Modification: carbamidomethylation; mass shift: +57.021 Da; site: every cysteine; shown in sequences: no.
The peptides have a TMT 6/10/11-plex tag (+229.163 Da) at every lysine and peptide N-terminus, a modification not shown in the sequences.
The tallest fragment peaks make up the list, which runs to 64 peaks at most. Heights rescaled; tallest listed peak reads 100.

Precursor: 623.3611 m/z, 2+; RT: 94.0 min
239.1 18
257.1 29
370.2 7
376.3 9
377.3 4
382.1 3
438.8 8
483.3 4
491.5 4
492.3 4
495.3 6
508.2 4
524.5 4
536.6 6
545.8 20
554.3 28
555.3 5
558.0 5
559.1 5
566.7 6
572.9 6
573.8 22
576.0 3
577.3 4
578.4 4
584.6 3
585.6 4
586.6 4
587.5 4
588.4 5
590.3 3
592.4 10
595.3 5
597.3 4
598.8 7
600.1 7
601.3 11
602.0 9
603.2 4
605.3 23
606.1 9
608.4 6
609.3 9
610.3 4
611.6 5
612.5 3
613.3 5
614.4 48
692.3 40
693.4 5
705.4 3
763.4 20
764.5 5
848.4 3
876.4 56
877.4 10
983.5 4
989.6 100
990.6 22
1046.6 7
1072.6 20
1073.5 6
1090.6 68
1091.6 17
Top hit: FSLDALITH - confident
PTMs: only the fixed ones | Molecular formula: C55[13C]4H93N12[15N]O16 | Precursor mass error: +8.7 ppm | Matched intensity: 64% | Bonds covered: 6 of 8 | Measured neutral mass: 1244.708 Da | Specificity: one end was not made by the enzyme | Residues the ladder does not order: F1-L3
Ions assigned: 239.1 y2-H2O | 257.1 y2 | 370.2 y3 | 483.3 y4 | 554.3 y5 | 555.3 y5 M+1 | 577.3 b3 | 614.4 precursor-H2O++ | 692.3 b4 | 693.4 b4 M+1 | 763.4 b5 | 876.4 b6 | 877.4 b6 M+1 | 989.6 b7 | 990.6 b7 M+1 | 1072.6 b8-H2O | 1073.5 b8-H2O M+1 | 1090.6 b8 | 1091.6 b8 M+1

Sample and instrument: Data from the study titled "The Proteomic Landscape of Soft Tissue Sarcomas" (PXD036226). Sample species: Homo sapiens. The sample: material: formalin-fixed paraffin-embedded tumour tissue; clinical group: soft tissue sarcoma; mixed: 10 sarcoma patient samples plus pooled reference; fraction: high-pH fraction 05. Digestion: trypsin. These are CID spectra acquired on Orbitrap Fusion Lumos. Fragment m/z values are accurate only to about 0.5.